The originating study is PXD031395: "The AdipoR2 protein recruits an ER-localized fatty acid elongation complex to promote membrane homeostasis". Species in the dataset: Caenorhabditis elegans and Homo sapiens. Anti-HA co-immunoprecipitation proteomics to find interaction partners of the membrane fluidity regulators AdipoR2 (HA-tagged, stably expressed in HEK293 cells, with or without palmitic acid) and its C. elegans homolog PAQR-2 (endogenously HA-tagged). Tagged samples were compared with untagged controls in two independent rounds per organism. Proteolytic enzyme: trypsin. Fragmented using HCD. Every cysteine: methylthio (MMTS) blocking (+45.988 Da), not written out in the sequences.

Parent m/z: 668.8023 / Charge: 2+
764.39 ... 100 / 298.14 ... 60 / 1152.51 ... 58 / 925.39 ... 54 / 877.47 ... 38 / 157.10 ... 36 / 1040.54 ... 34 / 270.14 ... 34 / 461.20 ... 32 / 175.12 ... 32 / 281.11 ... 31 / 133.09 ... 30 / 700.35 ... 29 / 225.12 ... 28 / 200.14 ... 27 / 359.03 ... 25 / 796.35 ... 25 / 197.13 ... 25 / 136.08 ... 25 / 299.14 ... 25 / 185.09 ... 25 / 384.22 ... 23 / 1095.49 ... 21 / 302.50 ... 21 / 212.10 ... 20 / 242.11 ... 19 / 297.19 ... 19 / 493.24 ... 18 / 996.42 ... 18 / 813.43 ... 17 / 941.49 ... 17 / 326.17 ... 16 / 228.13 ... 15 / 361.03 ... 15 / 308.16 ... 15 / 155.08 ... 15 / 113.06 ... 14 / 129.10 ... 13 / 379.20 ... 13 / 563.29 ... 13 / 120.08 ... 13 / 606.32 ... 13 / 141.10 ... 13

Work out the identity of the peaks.
175.12 is y1 +R, 796.35 is y6, 925.39 is y7 +E, 1095.49 is y9 +GI, 1152.51 is y10 +G, 185.09 is b2 +SP, 242.11 is b3 +G, 299.14 is b4 +G, 157.10 is a2, 212.10 is internal PGG, 228.13 is internal GGI, 120.08 is F immonium

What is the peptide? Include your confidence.
SPGGIEEPCFVR
Match confidence: 98%